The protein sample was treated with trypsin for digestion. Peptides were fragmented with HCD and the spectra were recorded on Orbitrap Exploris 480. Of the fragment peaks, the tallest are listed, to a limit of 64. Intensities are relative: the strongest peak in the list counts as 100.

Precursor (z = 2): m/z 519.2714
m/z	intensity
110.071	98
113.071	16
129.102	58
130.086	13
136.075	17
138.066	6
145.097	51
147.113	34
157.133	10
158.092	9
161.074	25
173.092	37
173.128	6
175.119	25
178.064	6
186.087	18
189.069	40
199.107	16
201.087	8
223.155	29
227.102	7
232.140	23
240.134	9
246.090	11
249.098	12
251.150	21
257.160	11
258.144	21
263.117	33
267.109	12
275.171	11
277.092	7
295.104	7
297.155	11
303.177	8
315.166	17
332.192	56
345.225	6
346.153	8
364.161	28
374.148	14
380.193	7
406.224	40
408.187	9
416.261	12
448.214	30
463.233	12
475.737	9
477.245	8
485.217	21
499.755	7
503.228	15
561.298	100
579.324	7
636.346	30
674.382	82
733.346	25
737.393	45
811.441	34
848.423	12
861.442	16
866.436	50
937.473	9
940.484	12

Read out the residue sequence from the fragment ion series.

At charge 2+, a precursor m/z of 519.2714 gives a neutral mass of 1036.528 Da.

Here is the y series, read from the C-terminus and starting from water plus a proton (19.018):
y1 175.119: +156.101 = R
y2 232.140: +57.021 = G
y4 448.214: +216.074 = a gap that may be D + T, or E + S (this step gives no order)
y5 561.298: +113.084 = L/I
y6 674.382: +113.084 = L/I
y7 811.441: +137.059 = H
y8 940.484: +129.043 = E
Last y ion to MH+: 97.05 = P

b ladder, read from the N-terminal end, beginning with a proton (1.007):
b2 227.102: +226.095 = a gap that may be E + P (this step gives no order)
b3 364.161: +137.059 = H
b4 477.245: +113.084 = L/I

These steps get as far as PEHLL[gap 216.074]GR, leaving the gaps open. L is written for L/I.

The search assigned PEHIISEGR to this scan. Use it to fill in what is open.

The gap of 216.074 is SE, calculated 216.075.
Its calculated mass is 1036.530 Da, and the precursor gives 1036.528.

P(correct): 99%
Ions assigned:
175.119,y1
232.140,y2
448.214,y4
561.298,y5
674.382,y6
811.441,y7
406.224,y7^2
940.484,y8
227.102,b2
364.161,b3
477.245,b4
158.092,y1-NH3
346.153,b3-H2O
199.107,a2
380.193,int. EHI
110.071,imm H